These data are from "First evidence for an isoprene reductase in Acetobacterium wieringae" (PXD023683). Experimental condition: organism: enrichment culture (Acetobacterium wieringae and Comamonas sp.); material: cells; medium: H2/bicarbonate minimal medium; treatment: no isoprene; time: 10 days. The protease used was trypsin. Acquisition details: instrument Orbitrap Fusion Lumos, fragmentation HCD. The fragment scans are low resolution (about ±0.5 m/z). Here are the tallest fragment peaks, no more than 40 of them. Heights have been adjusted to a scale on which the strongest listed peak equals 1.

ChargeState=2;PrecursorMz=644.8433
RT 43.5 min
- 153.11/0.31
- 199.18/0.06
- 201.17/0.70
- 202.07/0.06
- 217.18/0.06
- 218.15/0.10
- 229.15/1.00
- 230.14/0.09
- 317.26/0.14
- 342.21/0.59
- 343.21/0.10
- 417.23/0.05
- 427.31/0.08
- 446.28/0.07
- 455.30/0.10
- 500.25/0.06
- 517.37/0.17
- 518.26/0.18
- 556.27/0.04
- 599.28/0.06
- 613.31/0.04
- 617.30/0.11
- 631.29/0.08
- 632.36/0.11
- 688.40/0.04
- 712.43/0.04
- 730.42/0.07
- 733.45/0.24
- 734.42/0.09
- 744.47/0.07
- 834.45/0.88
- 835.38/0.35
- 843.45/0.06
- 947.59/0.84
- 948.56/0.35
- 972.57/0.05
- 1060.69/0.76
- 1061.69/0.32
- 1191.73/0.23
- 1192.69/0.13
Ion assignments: 218.15: y2 +AK | 317.26: y3 +V | 446.28: y4 +E | 517.37: y5 +A | 632.36: y6 +D | 733.45: y7 +T | 834.45: y8 +T | 947.59: y9 +I | 1060.69: y10 +I | 1191.73: y11 +M | 229.15: b2 +PM | 342.21: b3 +I | 455.30: b4 +I | 556.27: b5 +T | 843.45: b8 +TDA | 972.57: b9 +E | 500.25: y5-NH3 | 201.17: a2 | 427.31: a4 | 744.47: a7 | 734.42: y7 13C | 835.38: y8 13C | 948.56: y9 13C | 1061.69: y10 13C | 1192.69: y11 13C
Rank 1: PMIITTDAEVAK
Est. probability: 0.99
Other possibilities: none
Error: -1.9 ppm
Stretches of unproven order: A11-K12